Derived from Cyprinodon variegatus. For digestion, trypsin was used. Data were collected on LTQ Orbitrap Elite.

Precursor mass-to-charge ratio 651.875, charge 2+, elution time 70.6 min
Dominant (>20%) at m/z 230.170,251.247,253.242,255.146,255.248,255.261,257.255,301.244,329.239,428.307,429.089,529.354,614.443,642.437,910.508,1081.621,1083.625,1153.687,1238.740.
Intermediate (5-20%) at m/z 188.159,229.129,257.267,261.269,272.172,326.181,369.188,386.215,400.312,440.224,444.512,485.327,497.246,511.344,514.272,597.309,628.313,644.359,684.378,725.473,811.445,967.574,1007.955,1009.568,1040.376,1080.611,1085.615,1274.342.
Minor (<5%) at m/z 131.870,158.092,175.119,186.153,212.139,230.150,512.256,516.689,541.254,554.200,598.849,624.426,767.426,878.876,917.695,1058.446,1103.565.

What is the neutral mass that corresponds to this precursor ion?
1301.735 Da, the result of (m/z minus 1.00728) times 2.

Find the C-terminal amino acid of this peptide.
Arginine (R).

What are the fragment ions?
y_1	175.119
y_2	272.172
y_3	386.215
y_4	514.272
b_1	329.239
b_2	428.307
b_3	529.354
b_4	642.437
y_1-NH3	158.092
y_2-NH3	255.146
y_3-NH3	369.188
y_4-NH3	497.246
y_5-CH4SO	597.309
y_7-CH4SO	811.445
y_8-CH4SO	910.508
b_3-H2O	511.344
b_4-H2O	624.426
b_5-CH4SO	725.473
b_7-CH4SO	967.574
a_1	301.244
a_2	400.312
a_4	614.443
whole tag	230.170

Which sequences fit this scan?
{"[TMT6plex]-VVTIM[Oxidation]QNPR": "confident, 99%"}

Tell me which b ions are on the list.
b1, b2, b3 and b4.